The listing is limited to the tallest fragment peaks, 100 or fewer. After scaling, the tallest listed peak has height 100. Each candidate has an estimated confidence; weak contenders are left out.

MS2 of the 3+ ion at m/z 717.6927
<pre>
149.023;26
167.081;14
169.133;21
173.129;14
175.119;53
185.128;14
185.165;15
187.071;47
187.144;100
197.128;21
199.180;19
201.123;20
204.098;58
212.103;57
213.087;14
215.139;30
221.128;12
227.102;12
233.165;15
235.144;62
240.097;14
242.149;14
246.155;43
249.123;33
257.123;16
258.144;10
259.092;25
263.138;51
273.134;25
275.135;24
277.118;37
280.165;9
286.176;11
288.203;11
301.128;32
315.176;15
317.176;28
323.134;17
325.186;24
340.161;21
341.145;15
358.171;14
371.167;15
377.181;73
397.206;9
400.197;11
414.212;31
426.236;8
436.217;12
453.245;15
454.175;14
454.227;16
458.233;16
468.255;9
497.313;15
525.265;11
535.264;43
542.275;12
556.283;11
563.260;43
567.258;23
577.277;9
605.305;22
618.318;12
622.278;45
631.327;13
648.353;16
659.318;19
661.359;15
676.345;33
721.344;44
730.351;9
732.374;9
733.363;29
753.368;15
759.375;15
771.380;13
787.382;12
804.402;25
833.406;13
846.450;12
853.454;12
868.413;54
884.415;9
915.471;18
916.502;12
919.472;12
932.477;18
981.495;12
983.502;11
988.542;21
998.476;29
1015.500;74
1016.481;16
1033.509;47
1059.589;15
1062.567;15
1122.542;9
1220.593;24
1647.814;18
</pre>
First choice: YKLDSPEPVFEIQFPDAR [0.90]
PTMs: none
Molecular formula: C100H147N23O30
Monoisotopic mass: 2150.0684 Da
Bond coverage: 8 of 17
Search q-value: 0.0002
From protein: Large ribosomal subunit protein mL38 (A0A3Q0KFR0)
Organism: Schistosoma mansoni
Order not shown by the fragments: Y1-E7, P8-V9, F10-E11, P15-D16
Interpreted peaks: 175.119 is y1; 246.155 is y2; 275.135 is b2-NH3; 458.233 is y4; 605.305 is y5; 733.363 is y6; 833.406 is b7; 846.450 is y7; 1122.542 is y9

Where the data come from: The sample comes from Schistosoma mansoni. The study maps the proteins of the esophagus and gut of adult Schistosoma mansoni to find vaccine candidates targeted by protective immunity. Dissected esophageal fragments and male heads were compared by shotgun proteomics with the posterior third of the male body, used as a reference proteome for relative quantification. Conditions of this sample: material: male posterior third (back end); time: adult, 45 days after mouse infection; sex: male. Digestion was done with trypsin.